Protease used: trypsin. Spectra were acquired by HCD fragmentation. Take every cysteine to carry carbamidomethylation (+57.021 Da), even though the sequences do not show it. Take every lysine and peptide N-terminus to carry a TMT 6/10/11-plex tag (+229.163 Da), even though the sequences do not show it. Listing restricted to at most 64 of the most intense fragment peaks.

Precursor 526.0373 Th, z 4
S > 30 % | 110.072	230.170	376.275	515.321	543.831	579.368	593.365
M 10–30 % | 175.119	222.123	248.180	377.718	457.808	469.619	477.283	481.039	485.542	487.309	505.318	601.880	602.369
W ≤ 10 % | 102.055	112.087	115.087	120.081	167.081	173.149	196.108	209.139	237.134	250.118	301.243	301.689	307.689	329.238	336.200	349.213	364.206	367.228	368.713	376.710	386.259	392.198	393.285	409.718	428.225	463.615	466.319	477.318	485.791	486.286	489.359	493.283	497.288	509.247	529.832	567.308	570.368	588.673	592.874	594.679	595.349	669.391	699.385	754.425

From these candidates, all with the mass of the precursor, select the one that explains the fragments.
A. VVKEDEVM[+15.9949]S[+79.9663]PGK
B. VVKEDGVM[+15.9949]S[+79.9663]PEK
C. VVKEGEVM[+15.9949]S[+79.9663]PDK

B, namely VVKEDGVM[+15.9949]S[+79.9663]PEK. A count of matched b and y ions gives 5 for A, 10 for B and 4 for C.

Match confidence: 99%
Fragment ions: 102.055 imm E | 230.170 intact tag | 301.243 a1 | 301.689 y3^2 | 329.238 b1 | 336.200 y4-98^2 | 376.275 y1 | 393.285 b3^2 | 409.718 y5-98^2 | 457.808 b4^2 | 487.309 y2-18 | 505.318 y2 | 515.321 b5^2 | 543.831 b6^2 | 593.365 b7^2 | 602.369 y3